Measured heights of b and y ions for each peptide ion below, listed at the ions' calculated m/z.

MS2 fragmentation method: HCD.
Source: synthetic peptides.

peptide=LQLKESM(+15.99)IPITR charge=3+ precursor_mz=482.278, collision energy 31
m/z 175.119 (I 6) [y1]
m/z 242.150 (I 18) [b2]
m/z 243.655 (I 21) [y4++]
m/z 276.167 (I 5) [y2]
m/z 355.234 (I 2) [b3]
m/z 389.251 (I 8) [y3]
m/z 423.723 (I 4) [b7++]
m/z 486.303 (I 100) [y4]
m/z 545.800 (I 8) [y9++]
m/z 599.388 (I 6) [y5]
m/z 602.342 (I 14) [y10++]
m/z 612.372 (I 1) [b5]
m/z 666.371 (I 3) [y11++]
m/z 699.404 (I 2) [b6]
m/z 746.423 (I 1) [y6]
m/z 833.455 (I 4) [y7]
m/z 846.439 (I 9) [b7]
m/z 962.498 (I 6) [y8]

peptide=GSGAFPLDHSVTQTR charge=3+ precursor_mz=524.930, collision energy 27
m/z 145.061 (I 8) [b2]
m/z 175.119 (I 3) [y1]
m/z 202.082 (I 3) [b3]
m/z 273.119 (I 8) [b4]
m/z 404.225 (I 1) [y3]
m/z 414.720 (I 4) [y7++]
m/z 420.188 (I 3) [b5]
m/z 472.233 (I 5) [y8++]
m/z 505.273 (I 5) [y4]
m/z 528.775 (I 5) [y9++]
m/z 577.302 (I 100) [y10++]
m/z 604.341 (I 3) [y5]
m/z 650.836 (I 59) [y11++]
m/z 686.354 (I 10) [y12++]
m/z 691.373 (I 6) [y6]
m/z 714.865 (I 50) [y13++]
m/z 828.432 (I 5) [y7]
m/z 943.459 (I 4) [y8]
m/z 1056.543 (I 1) [y9]
m/z 1153.596 (I 3) [y10]

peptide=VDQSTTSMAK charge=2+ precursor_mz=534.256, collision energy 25
m/z 147.113 (I 20) [y1]
m/z 215.103 (I 52) [b2]
m/z 218.150 (I 17) [y2]
m/z 343.161 (I 38) [b3]
m/z 349.190 (I 5) [y3]
m/z 427.208 (I 79) [y8++]
m/z 430.193 (I 5) [b4]
m/z 436.222 (I 15) [y4]
m/z 484.721 (I 18) [y9++]
m/z 537.270 (I 26) [y5]
m/z 638.318 (I 36) [y6]
m/z 725.350 (I 100) [y7]
m/z 853.408 (I 82) [y8]
m/z 968.435 (I 65) [y9]

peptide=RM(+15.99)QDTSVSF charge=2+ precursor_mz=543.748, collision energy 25
m/z 166.086 (I 31) [y1]
m/z 253.118 (I 82) [y2]
m/z 352.187 (I 2) [y3]
m/z 368.158 (I 2) [b6++]
m/z 417.692 (I 4) [b7++]
m/z 461.208 (I 21) [b8++]
m/z 547.229 (I 3) [b4]
m/z 648.277 (I 7) [b5]
m/z 735.309 (I 26) [b6]
m/z 834.377 (I 100) [b7]
m/z 921.409 (I 25) [b8]

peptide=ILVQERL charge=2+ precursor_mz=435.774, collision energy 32
m/z 227.175 (I 19) [b2]
m/z 288.203 (I 5) [y2]
m/z 322.690 (I 2) [y5++]
m/z 417.246 (I 8) [y3]
m/z 545.304 (I 36) [y4]
m/z 644.373 (I 100) [y5]
m/z 757.457 (I 36) [y6]

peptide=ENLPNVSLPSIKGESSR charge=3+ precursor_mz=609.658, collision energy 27
m/z 244.093 (I 28) [b2]
m/z 357.177 (I 9) [b3]
m/z 480.759 (I 13) [y9++]
m/z 535.247 (I 4) [y5]
m/z 537.301 (I 5) [y10++]
m/z 580.817 (I 22) [y11++]
m/z 630.351 (I 9) [y12++]
m/z 663.342 (I 2) [y6]
m/z 687.373 (I 11) [y13++]
m/z 735.899 (I 100) [y14++]
m/z 792.441 (I 7) [y15++]
m/z 960.511 (I 15) [y9]
m/z 1073.595 (I 1) [y10]
m/z 1160.627 (I 3) [y11]

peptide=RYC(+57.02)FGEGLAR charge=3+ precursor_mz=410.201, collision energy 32
m/z 175.119 (I 57) [y1]
m/z 180.124 (I 2) [y3++]
m/z 240.605 (I 24) [b3++]
m/z 246.156 (I 32) [y2]
m/z 320.172 (I 19) [b2]
m/z 359.240 (I 14) [y3]
m/z 416.262 (I 91) [y4]
m/z 480.202 (I 100) [b3]
m/z 545.304 (I 27) [y5]
m/z 602.326 (I 34) [y6]
m/z 627.271 (I 12) [b4]
m/z 684.292 (I 28) [b5]
m/z 749.394 (I 3) [y7]
m/z 813.335 (I 3) [b6]
m/z 870.356 (I 3) [b7]

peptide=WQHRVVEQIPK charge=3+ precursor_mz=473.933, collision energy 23
m/z 244.166 (I 25) [y2]
m/z 315.145 (I 15) [b2]
m/z 354.190 (I 5) [b5++]
m/z 403.725 (I 5) [b6++]
m/z 484.798 (I 10) [y8++]
m/z 485.308 (I 5) [y4]
m/z 532.275 (I 25) [b8++]
m/z 553.327 (I 100) [y9++]
m/z 588.817 (I 20) [b9++]
m/z 617.357 (I 35) [y10++]

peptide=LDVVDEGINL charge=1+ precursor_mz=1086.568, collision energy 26
m/z 229.118 (I 5) [b2]
m/z 246.145 (I 16) [y2]
m/z 328.187 (I 37) [b3]
m/z 359.229 (I 4) [y3]
m/z 416.250 (I 4) [y4]
m/z 427.255 (I 21) [b4]
m/z 542.282 (I 24) [b5]
m/z 545.293 (I 14) [y5]
m/z 660.320 (I 21) [y6]
m/z 671.325 (I 32) [b6]
m/z 728.346 (I 100) [b7]
m/z 759.388 (I 8) [y7]
m/z 841.430 (I 74) [b8]
m/z 858.457 (I 3) [y8]
m/z 955.473 (I 24) [b9]

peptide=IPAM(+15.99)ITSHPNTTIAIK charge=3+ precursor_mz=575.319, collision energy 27
m/z 147.113 (I 24) [y1]
m/z 211.144 (I 14) [b2]
m/z 260.197 (I 10) [y2]
m/z 429.258 (I 81) [y8++]
m/z 434.223 (I 14) [b8++]
m/z 591.828 (I 10) [y11++]
m/z 640.819 (I 14) [b12++]
m/z 648.370 (I 24) [y12++]
m/z 697.361 (I 14) [b13++]
m/z 721.887 (I 29) [y13++]
m/z 732.879 (I 33) [b14++]
m/z 757.406 (I 86) [y14++]
m/z 760.456 (I 10) [y7]
m/z 805.932 (I 100) [y15++]
m/z 857.509 (I 29) [y8]
m/z 867.439 (I 19) [b8]

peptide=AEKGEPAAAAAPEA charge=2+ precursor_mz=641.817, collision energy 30
m/z 201.087 (I 6) [b2]
m/z 219.098 (I 3) [y2]
m/z 316.150 (I 100) [y3]
m/z 377.690 (I 3) [b8++]
m/z 386.203 (I 2) [b4]
m/z 387.187 (I 10) [y4]
m/z 413.209 (I 13) [b9++]
m/z 448.727 (I 8) [b10++]
m/z 484.246 (I 3) [b11++]
m/z 515.246 (I 8) [b5]
m/z 532.772 (I 2) [b12++]
m/z 612.299 (I 1) [b6]
m/z 683.336 (I 3) [b7]
m/z 754.373 (I 7) [b8]
m/z 768.389 (I 4) [y9]
m/z 825.410 (I 9) [b9]
m/z 896.447 (I 12) [b10]
m/z 967.484 (I 37) [b11]

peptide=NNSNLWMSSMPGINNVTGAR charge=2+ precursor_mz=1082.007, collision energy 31
m/z 175.119 (I 6) [y1]
m/z 229.093 (I 13) [b2]
m/z 303.178 (I 5) [y3]
m/z 316.125 (I 6) [b3]
m/z 404.225 (I 10) [y4]
m/z 430.168 (I 8) [b4]
m/z 503.294 (I 3) [y5]
m/z 543.252 (I 21) [b5]
m/z 617.337 (I 5) [y6]
m/z 729.331 (I 6) [b6]
m/z 731.379 (I 11) [y7]
m/z 844.464 (I 2) [y8]
m/z 860.372 (I 4) [b7]
m/z 901.485 (I 4) [y9]
m/z 998.538 (I 100) [y10]
m/z 1034.436 (I 1) [b9]
m/z 1129.578 (I 17) [y11]
m/z 1216.610 (I 20) [y12]
m/z 1303.642 (I 42) [y13]
m/z 1434.683 (I 38) [y14]
m/z 1620.762 (I 25) [y15]
m/z 1733.846 (I 4) [y16]
m/z 1847.889 (I 1) [y17]

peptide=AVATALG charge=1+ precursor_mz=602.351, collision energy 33
m/z 171.113 (I 100) [b2]
m/z 189.123 (I 70) [y2]
m/z 242.150 (I 68) [b3]
m/z 260.160 (I 10) [y3]
m/z 343.198 (I 68) [b4]
m/z 361.208 (I 10) [y4]
m/z 414.235 (I 68) [b5]
m/z 527.319 (I 15) [b6]

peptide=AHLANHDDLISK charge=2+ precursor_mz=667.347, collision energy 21
m/z 147.113 (I 9) [y1]
m/z 209.103 (I 100) [b2]
m/z 234.145 (I 60) [y2]
m/z 322.187 (I 64) [b3]
m/z 347.229 (I 11) [y3]
m/z 393.224 (I 23) [b4]
m/z 437.694 (I 4) [b8++]
m/z 460.313 (I 24) [y4]
m/z 494.236 (I 10) [b9++]
m/z 507.267 (I 12) [b5]
m/z 550.778 (I 11) [b10++]
m/z 563.299 (I 48) [y10++]
m/z 575.340 (I 20) [y5]
m/z 594.294 (I 21) [b11++]
m/z 631.828 (I 28) [y11++]
m/z 644.326 (I 6) [b6]
m/z 690.367 (I 10) [y6]
m/z 759.353 (I 15) [b7]
m/z 827.426 (I 21) [y7]
m/z 874.380 (I 21) [b8]
m/z 941.469 (I 33) [y8]
m/z 987.464 (I 15) [b9]
m/z 1012.506 (I 70) [y9]
m/z 1100.548 (I 51) [b10]
m/z 1125.590 (I 84) [y10]
m/z 1187.580 (I 10) [b11]